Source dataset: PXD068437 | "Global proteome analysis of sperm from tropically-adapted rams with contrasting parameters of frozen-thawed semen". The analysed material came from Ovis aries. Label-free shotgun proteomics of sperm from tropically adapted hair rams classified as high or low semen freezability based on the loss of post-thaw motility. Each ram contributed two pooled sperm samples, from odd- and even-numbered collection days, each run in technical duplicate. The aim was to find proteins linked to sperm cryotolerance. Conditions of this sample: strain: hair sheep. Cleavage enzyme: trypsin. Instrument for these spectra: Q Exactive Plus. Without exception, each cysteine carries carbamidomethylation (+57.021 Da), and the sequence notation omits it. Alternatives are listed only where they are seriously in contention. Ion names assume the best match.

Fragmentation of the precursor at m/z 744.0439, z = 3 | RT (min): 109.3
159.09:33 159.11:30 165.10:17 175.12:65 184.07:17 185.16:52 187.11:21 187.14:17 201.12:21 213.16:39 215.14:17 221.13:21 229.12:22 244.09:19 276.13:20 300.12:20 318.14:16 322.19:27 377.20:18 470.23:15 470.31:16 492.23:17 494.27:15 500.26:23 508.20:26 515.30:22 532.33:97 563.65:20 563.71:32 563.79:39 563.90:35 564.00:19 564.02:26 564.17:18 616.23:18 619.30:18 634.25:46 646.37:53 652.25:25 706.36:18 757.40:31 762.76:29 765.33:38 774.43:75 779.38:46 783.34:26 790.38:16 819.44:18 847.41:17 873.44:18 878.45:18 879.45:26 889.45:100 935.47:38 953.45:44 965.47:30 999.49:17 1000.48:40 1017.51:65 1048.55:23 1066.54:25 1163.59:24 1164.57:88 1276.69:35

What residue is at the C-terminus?
That is arginine (R).

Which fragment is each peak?
175.12 y1, 244.09 int QD, 276.13 int FQ, 300.12 int SPD, 322.19 y2, 470.23 int PDSGL, 500.26 y8-H2O²⁺, 508.20 b5-H2O, 515.30 y4-NH3, 532.33 y4, 646.37 y5, 652.25 b7-H2O, 757.40 y6-NH3, 765.33 b8-H2O, 774.43 y6, 783.34 b8, 889.45 y7, 953.45 b10, 999.49 y8-H2O, 1000.48 y8-NH3, 1017.51 y8, 1066.54 b11, 1164.57 y9

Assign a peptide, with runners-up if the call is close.
1. EPSPDSGLLGLFQDQNPLFR 0.99

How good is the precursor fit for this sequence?
The calculated m/z comes out at 744.0428, for an error of +1.5 ppm.

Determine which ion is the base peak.
At m/z 889.45: y7, corresponding to the last 7 residues (DQNPLFR), charge 1+.

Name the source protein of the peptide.
Isochorismatase-like domain-containing protein (JEQ12_005711, A0A6P7EWH0), residues 185 to 204; it is shared, with other genes numbering 1.

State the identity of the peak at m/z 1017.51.
The m/z 1017.51 peak is y8, meaning the last 8 residues (QDQNPLFR), charge 1+.